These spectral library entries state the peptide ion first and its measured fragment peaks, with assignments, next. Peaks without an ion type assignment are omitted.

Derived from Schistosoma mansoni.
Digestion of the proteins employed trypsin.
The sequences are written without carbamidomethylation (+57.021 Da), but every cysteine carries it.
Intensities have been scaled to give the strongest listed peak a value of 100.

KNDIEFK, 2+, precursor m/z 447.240
84.045 2 imm(E-H2O)
84.081 100 imm(K-NH3)
86.097 11 imm(L/I)
101.108 4 a1
102.055 2 imm(E)
120.081 11 imm(F)
129.102 44 y1-H2O
130.086 11 y1-NH3
147.113 16 y1
226.119 3 b2-NH3
276.171 3 y2-H2O
294.181 20 y2
341.146 4 b3-NH3
343.161 6 int. NDI
405.214 7 y3-H2O
423.224 5 y3
454.230 2 b4-NH3
472.204 5 int. NDIE
536.308 3 y4
583.273 5 b5-NH3
651.335 5 y5
765.379 13 y6
Confidence: very high, 99%

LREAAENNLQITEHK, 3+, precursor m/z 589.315
129.102 48 y1-H2O
130.086 18 y1-NH3
147.113 28 y1
187.144 19 int. IT-CO
197.128 22 int. IT-H2O
215.139 17 int. IT
266.160 24 y2-H2O
284.172 39 y2
470.273 18 b4
513.317 14 a5
514.260 30 y4
541.310 42 b5
627.348 31 y5
642.362 13 a6
670.353 49 b6
738.381 36 y6-NH3
755.399 18 y6
784.397 57 b7
870.441 29 a8
881.411 22 b8-NH3
898.438 100 b8
Confidence: high, 90%